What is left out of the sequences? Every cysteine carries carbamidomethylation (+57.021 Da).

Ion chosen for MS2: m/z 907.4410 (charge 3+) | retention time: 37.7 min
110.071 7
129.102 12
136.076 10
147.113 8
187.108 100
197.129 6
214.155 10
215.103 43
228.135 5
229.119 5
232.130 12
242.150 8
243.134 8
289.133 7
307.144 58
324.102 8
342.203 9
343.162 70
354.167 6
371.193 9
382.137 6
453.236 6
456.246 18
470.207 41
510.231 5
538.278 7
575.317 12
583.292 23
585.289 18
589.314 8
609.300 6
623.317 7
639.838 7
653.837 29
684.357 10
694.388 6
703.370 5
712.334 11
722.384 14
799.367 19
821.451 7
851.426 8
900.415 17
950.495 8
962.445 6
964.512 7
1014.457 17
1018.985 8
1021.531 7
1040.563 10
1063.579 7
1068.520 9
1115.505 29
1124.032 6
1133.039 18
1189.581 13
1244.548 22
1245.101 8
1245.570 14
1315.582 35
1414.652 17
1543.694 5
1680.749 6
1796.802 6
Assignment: DVQLEVLKDHEVAETNTSELYCK (99%)
Mods: only the fixed ones; Chemical formula: C116H186N30O43S; Calculated monoisotopic mass: 2719.3011 Da; Error: +0.0 ppm; Explained intensity: 84%; Precursor neutral mass: 2719.301 Da; Order taken from the database: D1-V2, K8-D9
Ions assigned: 187.108 is a2, 343.162 is b3, 307.144 is y2, 215.103 is b2, 470.207 is y3, 1315.582 is y11, 1115.505 is y9, 653.837 is b11^2+, 583.292 is y4, 1244.548 is y10, 799.367 is y6, 456.246 is b4, 585.289 is b5, 1133.039 is y19^2+, 900.415 is y7, 1014.457 is y8, 1414.652 is y12, 1189.581 is y20^2+, 129.102 is y1-H2O, 712.334 is y5, 1040.563 is b9, 214.155 is int QL-CO, 684.357 is b6, 136.076 is imm. Y, 371.193 is int QLE, 342.203 is int LEV, 1068.520 is y18^2+, 589.314 is b10^2+, 242.150 is int QL, 324.102 is int YC, 243.134 is int LE, 147.113 is y1, 1018.985 is y17^2+, 1245.101 is y21-NH3^2+, 110.071 is imm. H, 289.133 is y2-H2O, 382.137 is int DHE, 962.445 is y16^2+, 1124.032 is y19-H2O^2+, 1680.749 is y14, 703.370 is b12^2+, 1543.694 is y13, 228.135 is int VQ, 229.119 is int EV, 510.231 is int KDHE

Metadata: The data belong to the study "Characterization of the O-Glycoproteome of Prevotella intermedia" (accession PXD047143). The sample was obtained from Prevotella intermedia ATCC 25611 = DSM 20706. Conditions of this sample: strain: ATCC 25611. Proteins were digested with trypsin. Data acquired on Orbitrap Fusion Lumos.